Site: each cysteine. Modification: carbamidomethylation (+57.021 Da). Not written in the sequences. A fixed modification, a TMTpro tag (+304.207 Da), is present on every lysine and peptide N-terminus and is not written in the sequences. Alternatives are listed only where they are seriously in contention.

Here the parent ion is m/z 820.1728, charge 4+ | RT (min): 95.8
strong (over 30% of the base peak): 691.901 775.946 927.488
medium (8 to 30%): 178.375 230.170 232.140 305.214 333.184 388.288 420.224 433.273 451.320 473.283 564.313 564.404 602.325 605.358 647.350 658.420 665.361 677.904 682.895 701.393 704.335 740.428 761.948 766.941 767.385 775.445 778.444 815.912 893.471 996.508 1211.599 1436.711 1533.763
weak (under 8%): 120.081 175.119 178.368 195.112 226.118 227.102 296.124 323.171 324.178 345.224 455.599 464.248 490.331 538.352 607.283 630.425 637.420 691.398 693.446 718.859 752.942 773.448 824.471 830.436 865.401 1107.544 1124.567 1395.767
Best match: QMTLNGKPAPPPQSQS[+79.9663]PEVEQLGR (strong)
Mods: phosphorylation on S16
Matched intensity: 43%
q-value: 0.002
Assigned peaks:
175.119: y1
232.140: y2
305.214: intact tag
323.171: internal-PPQ
345.224: y3
420.224: internal-PPPQ
433.273: b1
464.248: y8++
473.283: y4
564.313: b2
602.325: y5
647.350: b3-H2O
658.420: internal-GKPA
665.361: b3
682.895: b7-NH3++
701.393: y6
718.859: y13-H3PO4++
766.941: b9-NH3++
767.385: y14-H3PO4++
778.444: b4
815.912: parent-NH3++++
830.436: y7
927.488: y8
996.508: y9-H3PO4
1124.567: y10-H3PO4
1211.599: y11-H3PO4
1436.711: y13-H3PO4
1533.763: y14-H3PO4

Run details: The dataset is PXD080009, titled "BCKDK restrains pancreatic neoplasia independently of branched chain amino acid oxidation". The analysed material came from Mus musculus. Sample details: material: pancreas tissue; extract: phosphopeptide enrichment (Fe-NTA). Cleavage enzyme: trypsin. The measurements used Orbitrap Fusion Lumos as the mass spectrometer and HCD for fragmentation.